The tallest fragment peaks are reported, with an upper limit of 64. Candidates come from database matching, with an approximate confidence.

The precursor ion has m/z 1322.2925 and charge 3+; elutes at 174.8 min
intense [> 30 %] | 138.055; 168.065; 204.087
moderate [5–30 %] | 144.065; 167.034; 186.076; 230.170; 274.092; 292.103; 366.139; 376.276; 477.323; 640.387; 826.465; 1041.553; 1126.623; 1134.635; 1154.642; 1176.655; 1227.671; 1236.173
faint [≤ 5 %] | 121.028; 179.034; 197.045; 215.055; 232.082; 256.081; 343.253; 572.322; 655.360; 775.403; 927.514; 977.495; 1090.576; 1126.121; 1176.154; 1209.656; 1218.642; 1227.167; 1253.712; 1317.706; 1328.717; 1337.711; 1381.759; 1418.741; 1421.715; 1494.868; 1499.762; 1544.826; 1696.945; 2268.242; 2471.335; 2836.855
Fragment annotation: y1 376.276 | y2 477.323 | y3 640.387 | y4 826.465 | y5 927.514 | y6 1041.553 | y7 1154.642 | y8 1253.712 | y9 1381.759 | y12 1696.945 | b1 343.253 | b3 572.322 | b4-18 655.360 | HexNAc fragment 138.055 | HexNAc fragment 144.065 | HexNAc-2H2O 168.065 | HexNAc-H2O 186.076 | HexNAc 204.087 | HexHexNAc 366.139 | Y0^2+ 1134.635 | Y1^2+ 1236.173 | Y2^2+ 1337.711 | Y3^2+ 1418.741 | Y4^2+ 1499.762 | Y1 2471.335 | cleaved tag 230.170
Ranked matches: {"[TMT6plex]-LNDTTLQVLNTWYTK[TMT6plex], glycosylated (about 1696 Da of glycan, composition uncertain), taking the precursor as the M+1 isotope peak": 0.90}

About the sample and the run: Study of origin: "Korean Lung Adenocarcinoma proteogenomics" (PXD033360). organism=Homo sapiens. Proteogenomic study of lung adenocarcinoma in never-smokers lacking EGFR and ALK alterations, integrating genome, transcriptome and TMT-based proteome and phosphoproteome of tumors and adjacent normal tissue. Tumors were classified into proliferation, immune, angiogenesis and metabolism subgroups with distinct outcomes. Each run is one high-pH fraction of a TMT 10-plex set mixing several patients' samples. The protease here was trypsin. Acquired on Q Exactive with HCD.